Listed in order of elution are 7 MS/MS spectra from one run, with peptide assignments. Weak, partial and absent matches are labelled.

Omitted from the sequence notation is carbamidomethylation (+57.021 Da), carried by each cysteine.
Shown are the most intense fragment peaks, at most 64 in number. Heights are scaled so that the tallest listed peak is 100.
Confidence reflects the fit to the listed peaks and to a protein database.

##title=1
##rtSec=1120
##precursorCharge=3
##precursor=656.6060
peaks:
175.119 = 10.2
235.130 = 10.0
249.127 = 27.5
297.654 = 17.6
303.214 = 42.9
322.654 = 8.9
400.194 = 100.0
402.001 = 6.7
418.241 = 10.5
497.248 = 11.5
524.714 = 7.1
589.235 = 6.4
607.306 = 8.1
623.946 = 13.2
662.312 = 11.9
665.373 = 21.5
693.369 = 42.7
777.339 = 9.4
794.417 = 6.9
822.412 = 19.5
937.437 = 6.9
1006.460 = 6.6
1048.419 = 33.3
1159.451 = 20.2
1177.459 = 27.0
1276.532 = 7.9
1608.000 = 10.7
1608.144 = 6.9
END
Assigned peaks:
175.12 y1
249.13 b4++
297.65 b5++
303.21 y2
322.65 y5-H2O++
400.19 b3
418.24 y3
497.25 b4
524.71 y9-H3PO4++
589.24 y10-H3PO4++
623.95 p-H3PO4+++
662.31 y5
665.37 a6
693.37 b6
777.34 y6
794.42 a7
822.41 b7
937.44 b8
1006.46 b9-H3PO4
1048.42 y9-H3PO4
1177.46 y10-H3PO4
1276.53 y11-H3PO4
Candidate peptides:
* RENPPVEDS(ph)SDEDDKR: 65%
* RENPPVEDSS(ph)DEDDKR: 30%
Source protein: Dolichyl-diphosphooligosaccharide--protein glycosyltransferase subunit STT3B (STT3B, Q8TCJ2) | Neutral mass: 1966.796 Da

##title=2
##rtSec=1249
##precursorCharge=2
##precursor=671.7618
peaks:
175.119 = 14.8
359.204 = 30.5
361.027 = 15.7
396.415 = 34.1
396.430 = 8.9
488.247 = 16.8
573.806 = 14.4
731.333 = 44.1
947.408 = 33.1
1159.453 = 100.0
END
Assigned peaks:
175.12 y1
359.20 y3
488.25 y4
731.33 y6
947.41 y8
Candidate peptides:
* LS(ph)DSENEEPSR: 95%
PTMs: phosphorylation on S2 | Calculated monoisotopic mass: 1341.5086 Da | Share of listed intensity explained: 45% | Source protein: E3 ubiquitin-protein ligase RNF169 (RNF169, Q8NCN4) | Neutral mass: 1341.509 Da

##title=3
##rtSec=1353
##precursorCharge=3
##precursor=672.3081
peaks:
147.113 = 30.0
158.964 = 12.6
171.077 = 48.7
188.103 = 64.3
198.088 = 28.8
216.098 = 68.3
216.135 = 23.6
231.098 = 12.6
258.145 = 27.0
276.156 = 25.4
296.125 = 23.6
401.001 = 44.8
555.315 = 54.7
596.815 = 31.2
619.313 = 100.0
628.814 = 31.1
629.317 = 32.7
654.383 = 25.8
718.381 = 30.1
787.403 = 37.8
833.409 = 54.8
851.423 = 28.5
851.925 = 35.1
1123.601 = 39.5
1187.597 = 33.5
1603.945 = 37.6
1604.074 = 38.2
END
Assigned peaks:
147.11 y1
188.10 a2
198.09 b2-H2O
216.10 b2
216.14 internal SK
231.10 internal TE
258.15 y2-H2O
276.16 y2
555.32 y5-CH4SO
619.31 y5
628.81 y11-H3PO4++
629.32 y11-H3PO4++ iso1
654.38 y6-CH4SO
718.38 y6
833.41 y7
851.42 y15-H3PO4++
851.93 y15-H3PO4++ iso1
1123.60 y10-CH4SO
1187.60 y10
Candidate peptides:
* NTETSKS(ph)PEKDVPM(ox)VEK: 95%
PTMs: phosphorylation on S7 and oxidation on M14 | Calculated monoisotopic mass: 2013.8966 Da | Share of listed intensity explained: 73% | Source protein: AP-3 complex subunit delta-1 (AP3D1, O14617) | Neutral mass: 2013.902 Da

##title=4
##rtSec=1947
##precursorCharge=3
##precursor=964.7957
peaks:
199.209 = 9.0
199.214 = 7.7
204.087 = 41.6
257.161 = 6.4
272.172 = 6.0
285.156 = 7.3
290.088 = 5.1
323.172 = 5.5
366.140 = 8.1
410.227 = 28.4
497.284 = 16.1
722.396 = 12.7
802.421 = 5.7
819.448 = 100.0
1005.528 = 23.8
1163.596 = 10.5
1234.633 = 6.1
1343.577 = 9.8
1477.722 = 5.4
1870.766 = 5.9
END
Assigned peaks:
257.16 a4
272.17 y2
285.16 b4
323.17 internal PPQ
410.23 y7++
497.28 y4
722.40 y6
802.42 y7-NH3
819.45 y7
1005.53 y8
1163.60 y10
1234.63 y11
1477.72 y14
Candidate peptides:
* GGGLVTASGGGSTNNNAGGEASAWPPQPQPR: 90%
PTMs: none | Calculated monoisotopic mass: 2891.3547 Da | Share of listed intensity explained: 73% | Source protein: Zinc finger and BTB domain-containing protein 10 (ZBTB10, Q96DT7) | Neutral mass: 2891.365 Da

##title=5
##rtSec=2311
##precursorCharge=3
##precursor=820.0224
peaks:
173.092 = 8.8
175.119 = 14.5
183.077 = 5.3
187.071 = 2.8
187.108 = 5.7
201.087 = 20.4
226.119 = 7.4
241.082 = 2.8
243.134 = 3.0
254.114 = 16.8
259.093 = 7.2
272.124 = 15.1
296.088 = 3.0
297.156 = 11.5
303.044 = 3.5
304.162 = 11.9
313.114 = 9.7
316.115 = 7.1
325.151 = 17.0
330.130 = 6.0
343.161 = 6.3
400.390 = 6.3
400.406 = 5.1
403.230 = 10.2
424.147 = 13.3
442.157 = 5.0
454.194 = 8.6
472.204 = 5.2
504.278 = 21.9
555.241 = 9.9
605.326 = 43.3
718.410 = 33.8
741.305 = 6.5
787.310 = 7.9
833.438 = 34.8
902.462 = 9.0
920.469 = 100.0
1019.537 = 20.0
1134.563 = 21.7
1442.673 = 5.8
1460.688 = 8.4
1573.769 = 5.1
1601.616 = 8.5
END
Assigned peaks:
173.09 a2
175.12 y1
183.08 b2-H2O
187.07 internal EG
187.11 internal VS
201.09 b2
241.08 internal EE-H2O
243.13 internal EL
254.11 b3-H2O
259.09 internal EE
272.12 b3
304.16 y2
316.12 internal EEG
325.15 b4-H2O
330.13 internal AEE
343.16 b4
403.23 y3
454.19 b5-H2O
472.20 b5
504.28 y4
605.33 y5
718.41 y6
787.31 b8
833.44 y7
902.46 y8-H2O
920.47 y8
1019.54 y9
1134.56 y10
1460.69 y13-H3PO4
1573.77 y14-H3PO4
Candidate peptides:
* EAAAEEGELES(ph)QDVSDLTTVER: 99%
PTMs: phosphorylation on S11 | Calculated monoisotopic mass: 2457.0432 Da | Share of listed intensity explained: 83% | Source protein: Transcription initiation factor TFIID subunit 11 (TAF11, Q15544) | Neutral mass: 2457.045 Da

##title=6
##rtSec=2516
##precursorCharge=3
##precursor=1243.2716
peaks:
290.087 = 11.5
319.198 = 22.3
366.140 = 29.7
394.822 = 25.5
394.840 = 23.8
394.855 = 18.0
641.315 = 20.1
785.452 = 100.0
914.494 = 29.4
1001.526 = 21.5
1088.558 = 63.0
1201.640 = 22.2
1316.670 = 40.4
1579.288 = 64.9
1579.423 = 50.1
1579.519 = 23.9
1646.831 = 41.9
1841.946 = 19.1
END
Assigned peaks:
319.20 y3
641.32 internal PVSELD
785.45 y7
914.49 y8
1001.53 y9
1088.56 y10
1201.64 y11
1316.67 y12
1841.95 y17
Candidate peptides:
* LVSPPASAAASSPSSSPS(ph)PQPVSELDLSSEPQQLTAK: 15%
* LVSPPASAAASSPSSS(ph)PSPQPVSELDLSSEPQQLTAK: 15%
* LVSPPASAAASS(ph)PSSSPSPQPVSELDLSSEPQQLTAK: 10%
* LVS(ph)PPASAAASSPSSSPSPQPVSELDLSSEPQQLTAK: 5%
* something else: 55%
Neutral mass: 3726.793 Da

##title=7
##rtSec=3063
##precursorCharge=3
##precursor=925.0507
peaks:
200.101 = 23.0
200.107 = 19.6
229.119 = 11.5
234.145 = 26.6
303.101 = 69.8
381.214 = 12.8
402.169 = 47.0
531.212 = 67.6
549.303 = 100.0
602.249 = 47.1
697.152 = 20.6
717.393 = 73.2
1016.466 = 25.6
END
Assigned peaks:
200.10 internal AQ
229.12 internal EV
234.15 y2
303.10 b2
381.21 y3
402.17 b3
531.21 b4
549.30 y5
602.25 b5
717.39 y7
1016.47 y10-H3PO4
Candidate peptides:
* (ac)-MEVEAVCGGAGEVEAQDS(ph)DPAPAFSK: 90%
PTMs: acetylation on the N-terminus and phosphorylation on S18 | Calculated monoisotopic mass: 2772.1296 Da | Share of listed intensity explained: 93% | Source protein: Replication factor C subunit 2 (RFC2, P35250) | Neutral mass: 2772.130 Da

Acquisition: The sample was sourced from Homo sapiens. HA-RelA U2OS lysates; anti-HA magnetic bead IP, RapiGest elution, trypsin digestion, TiO2 phosphopeptide enrichment; nanoLC C18 80 min gradient on Q Exactive HF, DDA top 10. Experimental condition: strain: U2OS; material: cells; genotype: stable HA-RelA expression; treatment: etoposide; dose: 50 µM; time: 120 min; medium: DMEM with 10% FBS; extract: anti-HA RelA immunoprecipitation, TiO2 phosphopeptide enrichment. enzyme=trypsin. Fragmentation: HCD; instrument: Q Exactive HF.